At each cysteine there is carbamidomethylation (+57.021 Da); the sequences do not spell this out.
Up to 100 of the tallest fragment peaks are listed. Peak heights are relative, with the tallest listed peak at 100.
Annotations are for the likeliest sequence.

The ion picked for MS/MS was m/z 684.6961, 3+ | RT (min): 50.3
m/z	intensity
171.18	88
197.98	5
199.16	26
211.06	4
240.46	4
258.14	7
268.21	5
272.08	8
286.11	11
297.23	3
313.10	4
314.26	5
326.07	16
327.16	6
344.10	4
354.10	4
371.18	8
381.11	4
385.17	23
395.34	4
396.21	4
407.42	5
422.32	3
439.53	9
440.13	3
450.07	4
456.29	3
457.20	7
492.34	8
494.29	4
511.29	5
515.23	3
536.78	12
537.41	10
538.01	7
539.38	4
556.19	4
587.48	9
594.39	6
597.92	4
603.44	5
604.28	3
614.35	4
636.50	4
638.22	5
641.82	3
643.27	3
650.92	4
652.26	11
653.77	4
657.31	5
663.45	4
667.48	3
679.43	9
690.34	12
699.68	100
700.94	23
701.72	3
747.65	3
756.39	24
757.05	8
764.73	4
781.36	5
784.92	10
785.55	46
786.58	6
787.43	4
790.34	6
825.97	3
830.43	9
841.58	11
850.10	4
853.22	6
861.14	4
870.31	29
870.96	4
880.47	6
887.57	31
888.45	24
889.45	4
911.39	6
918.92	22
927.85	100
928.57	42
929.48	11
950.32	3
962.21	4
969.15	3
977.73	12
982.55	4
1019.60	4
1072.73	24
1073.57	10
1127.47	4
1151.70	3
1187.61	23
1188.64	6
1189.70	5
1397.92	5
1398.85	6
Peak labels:
y18(2+): 927.85
y13(2+): 699.68
a2: 171.18
y8: 887.57
y17(2+): 870.31
b2: 199.16
y10: 1072.73
y14(2+): 756.39
y11: 1187.61
y10(2+): 536.78
y13-H2O(2+): 690.34
y16(2+): 841.58
y2-H2O or a3: 286.11
y10 M+1: 1073.57
y15(2+): 784.92
y7: 830.43
y4: 492.34
b4: 371.18
y11(2+): 594.39
y13 M+1: 1398.85
y11 M+1: 1188.64
y13: 1397.92
b3: 314.26
y12(2+): 650.92
Peptide candidates:
1. VVDGLGNPIDGKGPIQSTER, 0.99
Mods: none | Precursor mass error: +0.8 ppm | Intensity explained: 51% | Bond coverage: 12 of 19 | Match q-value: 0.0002 | Precursor neutral mass: 2051.066 Da | Order not shown by the fragments: G11-K12, P14-Q16, S17-R20

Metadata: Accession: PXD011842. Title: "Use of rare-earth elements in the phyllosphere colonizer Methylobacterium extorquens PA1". The sample was obtained from Methylorubrum extorquens PA1. The study examines how rare-earth elements such as La3+ regulate methanol dehydrogenases and other proteins in the phyllosphere bacterium Methylobacterium extorquens PA1. Proteomes of bacteria recovered from Arabidopsis thaliana leaves (in planta) were compared with those of bacteria grown on plates, and La3+-regulated proteins were identified in defined media. Sample conditions: strain: PA1; material: bacterial cells. Proteins were digested with trypsin. Spectra were acquired by HCD fragmentation; the instrument was Orbitrap Fusion. MS2 resolution: low (0.5 m/z tolerance).